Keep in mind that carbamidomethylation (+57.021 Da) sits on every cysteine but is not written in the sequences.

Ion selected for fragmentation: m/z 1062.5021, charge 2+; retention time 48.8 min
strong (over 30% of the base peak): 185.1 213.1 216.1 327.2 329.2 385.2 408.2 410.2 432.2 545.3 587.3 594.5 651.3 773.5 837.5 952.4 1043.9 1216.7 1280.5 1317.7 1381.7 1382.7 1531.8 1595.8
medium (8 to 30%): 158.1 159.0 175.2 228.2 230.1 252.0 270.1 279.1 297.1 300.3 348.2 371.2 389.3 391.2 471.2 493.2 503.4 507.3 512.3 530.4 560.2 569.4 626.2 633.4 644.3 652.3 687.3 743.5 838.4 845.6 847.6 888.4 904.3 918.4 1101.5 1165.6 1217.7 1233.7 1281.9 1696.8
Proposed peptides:
1) IVNTTDVTDNVDWGSVNM(ox)K	99%
Modified residues: oxidation on M18
Theoretical neutral mass: 2122.9841 Da
Error: +2.6 ppm
Matched intensity: 46%
Bond coverage: 14 of 18
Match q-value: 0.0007
Taxon: Trypanosoma brucei
Precursor neutral mass: 2122.990 Da
Residues the ladder does not order: I1-V2, N10-V11, N17-K19
What each peak is: {"159.0": "imm W", "185.1": "a2", "213.1": "b2", "327.2": "b3", "391.2": "y3-NH3", "408.2": "y3", "410.2": "b4-H2O", "507.3": "y4", "512.3": "b5-NH3", "594.5": "y5", "626.2": "b6-H2O", "633.4": "y6-H2O", "644.3": "b6", "651.3": "y6", "743.5": "b7", "837.5": "y7", "838.4": "y7 13C", "952.4": "y8", "1165.6": "y10", "1280.5": "y11", "1381.7": "y12", "1382.7": "y12 13C", "1595.8": "y14", "1696.8": "y15"}

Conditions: Origin (species): Trypanosoma brucei. The sample: strain: procyclic form 29-13; material: mitochondrial extract; extract: streptavidin pulldown of biotinylated proteins; genotype: RESC6-TurboID, RESC14 RNAi. Proteins were cut into peptides with trypsin. Fragmentation was carried out by HCD, with Orbitrap Fusion Lumos as the instrument. Fragment m/z values are accurate only to about 0.5.